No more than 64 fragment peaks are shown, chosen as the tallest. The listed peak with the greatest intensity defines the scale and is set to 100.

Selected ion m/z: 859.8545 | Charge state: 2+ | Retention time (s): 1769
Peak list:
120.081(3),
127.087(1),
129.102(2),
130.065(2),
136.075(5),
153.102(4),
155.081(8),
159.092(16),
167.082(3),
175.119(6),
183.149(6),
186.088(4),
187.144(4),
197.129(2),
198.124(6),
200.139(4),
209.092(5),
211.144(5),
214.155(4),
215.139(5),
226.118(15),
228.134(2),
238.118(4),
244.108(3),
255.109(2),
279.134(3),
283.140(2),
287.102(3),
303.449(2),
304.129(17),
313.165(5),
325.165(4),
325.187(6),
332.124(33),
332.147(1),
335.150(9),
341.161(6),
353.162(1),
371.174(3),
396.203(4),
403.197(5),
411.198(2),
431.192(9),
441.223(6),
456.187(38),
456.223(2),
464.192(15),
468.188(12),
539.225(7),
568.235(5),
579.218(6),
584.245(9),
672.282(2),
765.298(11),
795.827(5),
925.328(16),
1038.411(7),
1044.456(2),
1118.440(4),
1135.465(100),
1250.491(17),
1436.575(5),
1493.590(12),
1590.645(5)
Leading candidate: [+57.0215]-APGWDPLC[+57.0215]WDEC[+57.0215]R - 80%; none of these - 20%
Measured neutral mass: 1717.694 Da
Peak labels:
y1	175.119
y2	335.150
y3	464.192
y4	579.218
y5	765.298
y6	925.328
y7	1038.411
y8	1135.465
y8++	568.235
y9	1250.491
y10	1436.575
y11	1493.590
y12	1590.645
y12++	795.827
b2	226.118
b3	283.140
b5	584.245
y8-NH3	1118.440
a2	198.124
int(PG-CO)	127.087
int(PG)	155.081
int(PL-CO)	183.149
int(PL)	211.144
int(GW)	244.108
int(PGW)	341.161
int(PLC[+57.0215])	371.174
int(PGWD)	456.187
int(PLC[+57.0215]WD)	672.282
immonium W	159.092

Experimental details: The specimen is from Homo sapiens. The sample: material: sputum. For digestion, trypsin was used. Instrument for these spectra: Q Exactive HF.